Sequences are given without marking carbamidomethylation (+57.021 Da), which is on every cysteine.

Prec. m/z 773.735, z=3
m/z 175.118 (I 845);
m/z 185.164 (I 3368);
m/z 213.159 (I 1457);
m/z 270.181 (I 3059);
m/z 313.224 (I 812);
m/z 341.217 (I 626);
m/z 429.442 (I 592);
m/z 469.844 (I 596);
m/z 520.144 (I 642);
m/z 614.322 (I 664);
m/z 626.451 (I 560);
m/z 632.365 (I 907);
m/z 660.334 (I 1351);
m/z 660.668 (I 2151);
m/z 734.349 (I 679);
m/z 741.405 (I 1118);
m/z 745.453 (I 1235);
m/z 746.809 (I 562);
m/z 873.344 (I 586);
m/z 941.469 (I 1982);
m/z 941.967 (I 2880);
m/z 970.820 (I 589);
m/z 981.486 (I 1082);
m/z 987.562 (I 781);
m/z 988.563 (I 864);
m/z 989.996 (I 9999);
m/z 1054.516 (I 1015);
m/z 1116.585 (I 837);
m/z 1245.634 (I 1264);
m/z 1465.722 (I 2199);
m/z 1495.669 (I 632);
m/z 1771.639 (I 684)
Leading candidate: LVGAPPGYVGYEEGGQLTEKVR
Confidence in the match: 99%
Elemental formula: C104H163N27O33
Monoisotopic mass: 2318.1907 Da
Intensity explained: 75%
Backbone bonds with an ion: 11 of 21
Source protein: ATPase AAA-2 domain protein (Fjoh_2583, A5FGR7)
Neutral mass: 2318.183 Da
Stretches of unproven order: L1-V2, P6-V9, G10-Y11, G14-Q16, T18-V21
Peak labels: 989.996 is y18++, 185.164 is a2, 270.181 is b3, 941.967 is y17++ isotope, 1465.722 is y13, 941.469 is y17++, 213.159 is b2, 1245.634 is y11, 745.453 is y6, 981.486 is y18-NH3++, 632.365 is y5, 988.563 is y9 isotope, 175.118 is y1, 1116.585 is y10, 313.224 is a4, 987.562 is y9, 614.322 is y11-H2O++, 341.217 is b4

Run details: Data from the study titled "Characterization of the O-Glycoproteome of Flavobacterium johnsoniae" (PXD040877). The biological material was derived from Flavobacterium johnsoniae UW101. Protein cleavage by trypsin. Note that the instrument was Orbitrap Fusion Lumos.